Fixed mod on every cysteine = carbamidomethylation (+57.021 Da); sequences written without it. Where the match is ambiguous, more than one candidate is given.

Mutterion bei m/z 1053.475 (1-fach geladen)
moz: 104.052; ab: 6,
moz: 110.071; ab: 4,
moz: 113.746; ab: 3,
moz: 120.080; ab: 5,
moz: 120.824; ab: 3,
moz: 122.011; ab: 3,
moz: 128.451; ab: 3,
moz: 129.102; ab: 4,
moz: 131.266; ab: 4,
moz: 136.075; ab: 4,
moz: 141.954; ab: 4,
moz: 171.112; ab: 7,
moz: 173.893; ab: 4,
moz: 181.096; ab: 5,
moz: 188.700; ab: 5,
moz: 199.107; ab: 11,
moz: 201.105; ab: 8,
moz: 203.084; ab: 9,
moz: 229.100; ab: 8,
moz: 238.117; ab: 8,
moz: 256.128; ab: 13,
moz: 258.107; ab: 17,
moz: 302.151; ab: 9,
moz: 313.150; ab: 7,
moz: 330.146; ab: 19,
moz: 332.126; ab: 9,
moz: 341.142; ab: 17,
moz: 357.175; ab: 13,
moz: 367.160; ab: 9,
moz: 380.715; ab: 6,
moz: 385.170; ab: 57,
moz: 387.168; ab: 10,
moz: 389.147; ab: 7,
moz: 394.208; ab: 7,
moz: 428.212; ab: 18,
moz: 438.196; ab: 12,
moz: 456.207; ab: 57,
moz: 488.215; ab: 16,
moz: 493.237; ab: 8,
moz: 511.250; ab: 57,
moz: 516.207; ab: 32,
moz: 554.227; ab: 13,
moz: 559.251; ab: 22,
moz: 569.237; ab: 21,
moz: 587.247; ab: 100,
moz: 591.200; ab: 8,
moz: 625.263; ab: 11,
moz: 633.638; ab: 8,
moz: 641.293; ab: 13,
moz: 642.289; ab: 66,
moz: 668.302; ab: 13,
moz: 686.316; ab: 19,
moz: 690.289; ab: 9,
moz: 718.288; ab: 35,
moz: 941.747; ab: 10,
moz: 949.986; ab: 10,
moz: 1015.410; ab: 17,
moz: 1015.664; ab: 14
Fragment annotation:
* 229.100 = b2
* 330.146 = b3
* 387.168 = b4
* 516.207 = b5
* 587.247 = b6
* 718.288 = b7
* 569.237 = b6-H2O
* 201.105 = a2
* 302.151 = a3
* 488.215 = a5
* 559.251 = a6
* 690.289 = a7
* 238.117 = internal PTG-H2O
* 256.128 = internal PTG
* 258.107 = internal GEA
* 332.126 = internal EAM
* 385.170 = internal PTGE
* 389.147 = internal GEAM
* 456.207 = internal PTGEA
* 104.052 = imm. M
* 120.080 = imm. F
Top candidate: MPTGEAMVAF, probability 99%
Chemical formula: C46H72N10O14S2
Backbone bonds with an ion: 6 of 9
Observed mass: 1052.468 Da
Order not fixed by the main ion series: M1-P2, V8-F10

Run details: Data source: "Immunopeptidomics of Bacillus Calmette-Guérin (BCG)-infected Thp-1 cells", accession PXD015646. Sample details: organism: Homo sapiens infected with Mycobacterium bovis BCG; strain: THP-1; material: macrophage-like cells (PMA-differentiated); treatment: infection with BCG-GFP; extract: HLA class I-bound peptides (W6/32 immunoprecipitation); fraction: pooled odd HPLC fractions. The experiment did not involve protease digestion of the sample. Instrument of acquisition: Orbitrap Fusion Lumos.